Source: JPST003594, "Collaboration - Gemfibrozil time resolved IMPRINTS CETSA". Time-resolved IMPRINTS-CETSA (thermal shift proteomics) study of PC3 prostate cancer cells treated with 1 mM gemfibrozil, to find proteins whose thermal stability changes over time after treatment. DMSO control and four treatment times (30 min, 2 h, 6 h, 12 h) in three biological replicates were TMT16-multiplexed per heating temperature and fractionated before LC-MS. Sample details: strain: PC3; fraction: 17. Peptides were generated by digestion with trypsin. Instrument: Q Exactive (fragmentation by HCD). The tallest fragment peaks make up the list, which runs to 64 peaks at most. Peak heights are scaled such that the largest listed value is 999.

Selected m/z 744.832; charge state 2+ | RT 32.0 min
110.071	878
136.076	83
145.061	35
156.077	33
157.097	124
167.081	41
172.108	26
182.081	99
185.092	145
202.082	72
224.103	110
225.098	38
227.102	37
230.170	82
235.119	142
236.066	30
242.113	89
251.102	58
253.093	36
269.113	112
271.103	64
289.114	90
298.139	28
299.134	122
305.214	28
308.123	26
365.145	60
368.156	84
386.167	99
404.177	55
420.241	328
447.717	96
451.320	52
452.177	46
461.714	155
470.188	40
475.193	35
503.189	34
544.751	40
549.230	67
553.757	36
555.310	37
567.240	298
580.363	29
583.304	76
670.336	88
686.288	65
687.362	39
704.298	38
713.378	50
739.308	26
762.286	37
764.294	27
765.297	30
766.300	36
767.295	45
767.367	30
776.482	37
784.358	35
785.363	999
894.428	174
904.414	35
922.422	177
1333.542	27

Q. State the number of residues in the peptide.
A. The peptide is 11 residues long.

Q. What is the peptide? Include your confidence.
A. [TMTpro]-DYSDHPSGGSY
Match confidence: confident, 99%
Alternative assignments: -

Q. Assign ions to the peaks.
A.
- 110.071: imm(H)
- 136.076: imm(Y)
- 145.061: int(SG)
- 157.097: int(PS-CO)
- 167.081: int(PS-H2O)
- 182.081: y1
- 185.092: int(PS)
- 202.082: int(SGG)
- 224.103: int(PSG-H2O)
- 225.098: int(DH-CO)
- 235.119: int(HP)
- 242.113: int(PSG)
- 251.102: y2-H2O
- 253.093: int(DH)
- 269.113: y2
- 289.114: int(SGGS)
- 299.134: int(PSGG)
- 305.214: tag ion
- 308.123: y3-H2O
- 365.145: y4-H2O
- 386.167: int(PSGGS)
- 420.241: b1
- 452.177: y5-H2O
- 461.714: b5++
- 470.188: y5
- 503.189: int(YSDH)
- 544.751: b7-H2O++
- 549.230: y6-H2O
- 553.757: b7++
- 555.310: a2
- 567.240: y6
- 583.304: b2
- 670.336: b3
- 686.288: y7-H2O
- 704.298: y7
- 785.363: b4
- 894.428: a5
- 904.414: b5-H2O
- 922.422: b5

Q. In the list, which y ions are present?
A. y1, y2, y5, y6 and y7.